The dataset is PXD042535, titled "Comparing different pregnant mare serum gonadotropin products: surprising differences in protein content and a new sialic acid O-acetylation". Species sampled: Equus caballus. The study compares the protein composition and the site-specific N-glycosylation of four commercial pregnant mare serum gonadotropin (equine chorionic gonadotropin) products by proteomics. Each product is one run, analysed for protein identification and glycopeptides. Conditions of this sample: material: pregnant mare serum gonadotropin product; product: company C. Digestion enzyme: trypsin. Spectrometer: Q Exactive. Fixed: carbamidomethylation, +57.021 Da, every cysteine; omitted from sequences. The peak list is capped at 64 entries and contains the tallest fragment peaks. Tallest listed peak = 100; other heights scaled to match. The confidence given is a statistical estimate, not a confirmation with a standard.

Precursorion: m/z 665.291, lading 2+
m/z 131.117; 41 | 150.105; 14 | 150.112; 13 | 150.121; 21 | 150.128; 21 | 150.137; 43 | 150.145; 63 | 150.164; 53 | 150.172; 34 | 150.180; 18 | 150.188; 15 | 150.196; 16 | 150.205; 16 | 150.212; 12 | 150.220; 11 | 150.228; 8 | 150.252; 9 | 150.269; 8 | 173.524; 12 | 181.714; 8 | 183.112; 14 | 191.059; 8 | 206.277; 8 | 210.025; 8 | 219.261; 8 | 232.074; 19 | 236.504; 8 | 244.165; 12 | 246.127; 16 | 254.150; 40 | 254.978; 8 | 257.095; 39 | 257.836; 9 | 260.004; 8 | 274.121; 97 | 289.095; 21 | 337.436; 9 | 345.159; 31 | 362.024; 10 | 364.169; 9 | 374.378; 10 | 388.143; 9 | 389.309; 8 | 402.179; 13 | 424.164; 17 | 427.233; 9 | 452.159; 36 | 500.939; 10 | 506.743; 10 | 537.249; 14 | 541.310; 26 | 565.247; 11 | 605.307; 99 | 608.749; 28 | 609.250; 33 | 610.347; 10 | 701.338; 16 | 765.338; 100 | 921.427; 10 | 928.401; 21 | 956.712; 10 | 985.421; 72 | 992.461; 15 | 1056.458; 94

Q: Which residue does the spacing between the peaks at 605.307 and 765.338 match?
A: Delta = 160.031; match: cysteine (C) with carbamidomethylation (residue mass 160.031).

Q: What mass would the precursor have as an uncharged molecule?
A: 1328.567 Da [(m/z − 1.00728) × 2].

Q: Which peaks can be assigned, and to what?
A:
a2	246.127
b2	274.121
internal CAG	289.095
b3	345.159
b4	402.179
internal CAGY	452.159
a5	537.249
y5-CH4SO	541.310
b5	565.247
y5	605.307
y10²⁺	608.749
y10²⁺ 13C	609.250
y6-CH4SO	701.338
y6	765.338
y8-CH4SO	921.427
y7	928.401
y8	985.421
y9-CH4SO	992.461
y9	1056.458

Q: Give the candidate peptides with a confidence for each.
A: ICAGYCPSM[Oxidation]VR 85%; ICAGYCP[Oxidation]SMVR 15%